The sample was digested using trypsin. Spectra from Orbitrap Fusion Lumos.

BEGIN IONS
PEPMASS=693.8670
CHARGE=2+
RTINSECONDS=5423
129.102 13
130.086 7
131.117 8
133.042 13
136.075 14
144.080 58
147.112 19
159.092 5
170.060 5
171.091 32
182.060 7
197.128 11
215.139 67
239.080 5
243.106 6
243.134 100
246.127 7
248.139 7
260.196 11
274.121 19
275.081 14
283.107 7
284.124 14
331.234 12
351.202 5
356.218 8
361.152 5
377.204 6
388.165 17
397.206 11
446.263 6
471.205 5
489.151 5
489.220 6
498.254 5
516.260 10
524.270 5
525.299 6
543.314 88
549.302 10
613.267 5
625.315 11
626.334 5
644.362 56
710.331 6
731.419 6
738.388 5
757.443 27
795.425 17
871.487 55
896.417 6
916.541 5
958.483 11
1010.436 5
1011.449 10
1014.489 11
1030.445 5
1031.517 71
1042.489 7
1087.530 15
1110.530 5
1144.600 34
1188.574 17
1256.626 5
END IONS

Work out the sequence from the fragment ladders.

In neutral form, the 2+ precursor at m/z 693.8670 has a mass of 1385.719 Da.

Take water plus a proton (19.018) as the start and read the y series from the C-terminus:
y1 147.112: +128.094 = K
y2 260.196: +113.084 = L/I
y3 331.234: +71.038 = A
y4 446.263: +115.029 = D
y5 543.314: +97.051 = P
y6 644.362: +101.048 = T
y7 757.443: +113.081 = L/I
y8 871.487: +114.044 = N
y9 1031.517: +160.030 = C(+57.02)
y10 1144.600: +113.083 = L/I
What remains between the final y ion and the whole peptide (MH+)? 242.13 = maybe E + L/I, or K + N; order not shown

b series, reading in from the N-terminus, initial value a proton (1.007):
b2 243.134: +242.127 = maybe E + L/I, or K + N; order not shown
b3 356.218: +113.084 = L/I

From these steps alone: (242.127 Da)LC[+57.0215]NLTPDALK. L = Leu or Ile.

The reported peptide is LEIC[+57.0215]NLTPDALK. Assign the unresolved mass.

242.127 Da is LE, whose residues add up to 242.127.
The whole peptide comes to 1385.722 Da, against 1385.719 measured.

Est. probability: 0.99
Marked peaks:
* 147.112 = y1
* 260.196 = y2
* 331.234 = y3
* 446.263 = y4
* 543.314 = y5
* 644.362 = y6
* 757.443 = y7
* 871.487 = y8
* 1031.517 = y9
* 516.260 = y9^2
* 1144.600 = y10
* 243.134 = b2
* 356.218 = b3
* 129.102 = y1-18
* 130.086 = y1-17
* 525.299 = y5-18
* 1014.489 = y9-17
* 1256.626 = y11-17
* 613.267 = b5-17
* 215.139 = a2
* 246.127 = internal IC[+57.0215]-28
* 274.121 = internal IC[+57.0215]
* 275.081 = internal C[+57.0215]N
* 284.124 = internal PDA
* 388.165 = internal IC[+57.0215]N
* 397.206 = internal PDAL
* 133.042 = immonium C(cam)